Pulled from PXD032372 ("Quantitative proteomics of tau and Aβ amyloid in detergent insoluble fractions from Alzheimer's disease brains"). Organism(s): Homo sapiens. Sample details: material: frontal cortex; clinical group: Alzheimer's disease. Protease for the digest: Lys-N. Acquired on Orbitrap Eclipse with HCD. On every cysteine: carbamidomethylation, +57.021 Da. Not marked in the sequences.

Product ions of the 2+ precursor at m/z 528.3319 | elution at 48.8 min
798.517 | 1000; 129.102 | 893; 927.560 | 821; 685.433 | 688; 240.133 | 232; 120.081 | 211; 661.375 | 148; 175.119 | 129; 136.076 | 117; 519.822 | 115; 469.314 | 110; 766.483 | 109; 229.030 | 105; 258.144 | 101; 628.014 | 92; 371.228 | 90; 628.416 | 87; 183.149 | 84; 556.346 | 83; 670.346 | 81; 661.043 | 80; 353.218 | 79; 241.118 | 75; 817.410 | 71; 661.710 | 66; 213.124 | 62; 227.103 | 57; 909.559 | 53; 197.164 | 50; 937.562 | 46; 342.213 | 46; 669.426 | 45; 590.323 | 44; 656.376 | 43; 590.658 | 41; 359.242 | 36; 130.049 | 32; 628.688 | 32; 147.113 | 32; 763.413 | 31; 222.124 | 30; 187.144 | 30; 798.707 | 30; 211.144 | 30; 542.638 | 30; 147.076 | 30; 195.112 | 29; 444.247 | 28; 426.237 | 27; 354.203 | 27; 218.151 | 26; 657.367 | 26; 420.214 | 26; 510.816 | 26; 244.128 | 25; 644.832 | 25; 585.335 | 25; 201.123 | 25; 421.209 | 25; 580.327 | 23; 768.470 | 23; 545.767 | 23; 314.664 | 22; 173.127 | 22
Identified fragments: y1 +R (175.12), y3 +AL (359.24), y6 +VGI (628.42), y7 +G (685.43), y8 +L (798.52), y9 +E (927.56), b2 +KE (258.14), b3 +L (371.23), b8 (768.47), y3-17 (342.21), y9-18 (909.56), b2-18 (240.13), b2-17 (241.12), b3-18 (353.22), b3-17 (354.20), p-17(2+) (519.82)
Assignment: KELGVGIALR
Conf.: 99%
Mods: none
Chemical formula: C47H86N14O13
Calculated monoisotopic mass: 1054.6499 Da
Mass error: -0.6 ppm
Matched intensity: 52%
Probable second peptide in the scan: KESVPEFPLSPPKK [z=3] - y1 (147.11), b4 (444.25), y4 (469.31), y5 (556.35), y6 (669.43), y7 (766.48), b7 (817.41)